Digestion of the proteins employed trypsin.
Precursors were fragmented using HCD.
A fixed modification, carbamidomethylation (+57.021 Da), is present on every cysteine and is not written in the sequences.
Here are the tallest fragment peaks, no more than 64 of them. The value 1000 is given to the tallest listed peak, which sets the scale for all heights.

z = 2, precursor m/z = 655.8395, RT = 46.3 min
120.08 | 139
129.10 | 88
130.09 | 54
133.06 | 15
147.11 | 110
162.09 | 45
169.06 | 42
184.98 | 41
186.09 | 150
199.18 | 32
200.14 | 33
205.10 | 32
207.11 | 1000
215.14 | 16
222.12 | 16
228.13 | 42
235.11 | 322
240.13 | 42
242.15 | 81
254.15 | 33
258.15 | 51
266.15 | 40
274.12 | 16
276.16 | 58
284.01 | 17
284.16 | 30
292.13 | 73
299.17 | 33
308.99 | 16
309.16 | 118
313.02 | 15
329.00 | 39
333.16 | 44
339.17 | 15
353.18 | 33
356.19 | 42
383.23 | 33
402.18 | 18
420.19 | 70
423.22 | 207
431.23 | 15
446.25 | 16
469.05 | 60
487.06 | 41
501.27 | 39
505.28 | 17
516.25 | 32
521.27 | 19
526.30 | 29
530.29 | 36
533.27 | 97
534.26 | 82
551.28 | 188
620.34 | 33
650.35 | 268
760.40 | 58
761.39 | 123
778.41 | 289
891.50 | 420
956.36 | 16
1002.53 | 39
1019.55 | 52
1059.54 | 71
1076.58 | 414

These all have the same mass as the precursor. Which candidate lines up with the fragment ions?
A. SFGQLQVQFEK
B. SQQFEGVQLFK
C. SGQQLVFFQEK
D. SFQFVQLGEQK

A. b and y ions matched to peaks: 15 for A, 1 for B, 4 for C and 3 for D.

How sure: very strong, 99%
Ion assignments:
207.11  a2
891.50  y7
1076.58  y9
235.11  b2
778.41  y6
650.35  y5
423.22  y3
551.28  y4
186.09  GQ internal
120.08  immonium F
761.39  y6-NH3
147.11  y1
533.27  b5
129.10  y1-H2O
242.15  QL internal
292.13  b3
1059.54  y9-NH3
420.19  b4
760.40  b7
276.16  y2
130.09  y1-NH3
1019.55  y8
258.15  y2-H2O
333.16  FGQ internal
356.19  QVQ internal
228.13  QV internal
501.27  y8-H2O^2+
1002.53  y8-NH3
299.17  GQL internal
200.14  QV-CO internal
205.10  FG internal
402.18  b4-H2O
505.28  a5
446.25  y7^2+
274.12  b3-H2O